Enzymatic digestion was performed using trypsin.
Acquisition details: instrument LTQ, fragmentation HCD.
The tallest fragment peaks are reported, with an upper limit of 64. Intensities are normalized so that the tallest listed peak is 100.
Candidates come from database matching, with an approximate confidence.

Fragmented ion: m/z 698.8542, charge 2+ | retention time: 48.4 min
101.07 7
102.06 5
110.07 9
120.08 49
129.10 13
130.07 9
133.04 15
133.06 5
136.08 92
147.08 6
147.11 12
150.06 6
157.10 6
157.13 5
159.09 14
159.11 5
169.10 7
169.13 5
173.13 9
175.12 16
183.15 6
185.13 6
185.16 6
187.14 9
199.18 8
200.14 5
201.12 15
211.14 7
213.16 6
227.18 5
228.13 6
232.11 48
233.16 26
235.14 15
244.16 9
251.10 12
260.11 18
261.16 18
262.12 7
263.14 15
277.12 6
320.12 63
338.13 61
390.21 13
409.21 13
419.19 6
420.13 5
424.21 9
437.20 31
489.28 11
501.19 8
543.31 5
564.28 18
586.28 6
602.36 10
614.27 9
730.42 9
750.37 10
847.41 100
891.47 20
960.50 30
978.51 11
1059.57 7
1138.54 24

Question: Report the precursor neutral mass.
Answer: Result 1395.694 Da; calc: (m/z − 1.00728) × 2.

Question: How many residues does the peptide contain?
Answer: 12 amino acid residues.

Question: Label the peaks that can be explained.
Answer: {"y1": 147.11, "y5": 564.28, "y6": 750.37, "y7": 847.41, "y7++": 424.21, "y8": 960.50, "y9": 1059.57, "b3": 338.13, "b4": 437.20, "y1-H2O": 129.10, "b3-H2O": 320.12, "b4-H2O": 419.19, "a2": 147.08, "a4": 409.21, "internal-LS-CO": 173.13, "internal-LP-CO": 183.15, "internal-VL-CO": 185.16, "internal-LS": 201.12, "internal-LP": 211.14, "internal-VL": 213.16, "internal-YV-CO": 235.14, "internal-SY": 251.10, "internal-YV": 263.14, "internal-PWGC[+57.0215]": 501.19, "internal-PWGC[+57.0215]L": 614.27, "imm C(cam)": 133.04, "imm Y": 136.08, "imm W": 159.09}

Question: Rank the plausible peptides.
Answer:
#1 SSYVLPWGC[+57.0215]LSK - firm, 99%